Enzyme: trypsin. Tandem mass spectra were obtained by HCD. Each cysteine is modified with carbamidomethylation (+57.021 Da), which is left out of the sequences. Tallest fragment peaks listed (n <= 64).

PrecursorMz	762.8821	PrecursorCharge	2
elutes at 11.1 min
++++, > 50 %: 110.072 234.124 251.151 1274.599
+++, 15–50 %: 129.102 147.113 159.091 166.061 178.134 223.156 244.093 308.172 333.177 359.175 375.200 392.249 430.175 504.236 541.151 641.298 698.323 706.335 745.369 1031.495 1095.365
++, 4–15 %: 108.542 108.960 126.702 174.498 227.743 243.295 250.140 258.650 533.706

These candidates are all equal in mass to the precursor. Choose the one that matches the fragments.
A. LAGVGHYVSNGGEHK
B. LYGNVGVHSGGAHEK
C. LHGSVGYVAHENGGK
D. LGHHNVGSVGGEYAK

LHGSVGYVAHENGGK (C).

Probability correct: 99%
Identified fragments: 251.151 b2, 110.072 H immonium, 1274.599 y13, 706.335 y14(2+), 223.156 a2, 147.113 y1, 244.093 internal EN, 1031.495 y10, 641.298 y6, 129.102 y1-H2O, 308.172 b3, 375.200 y4, 504.236 y5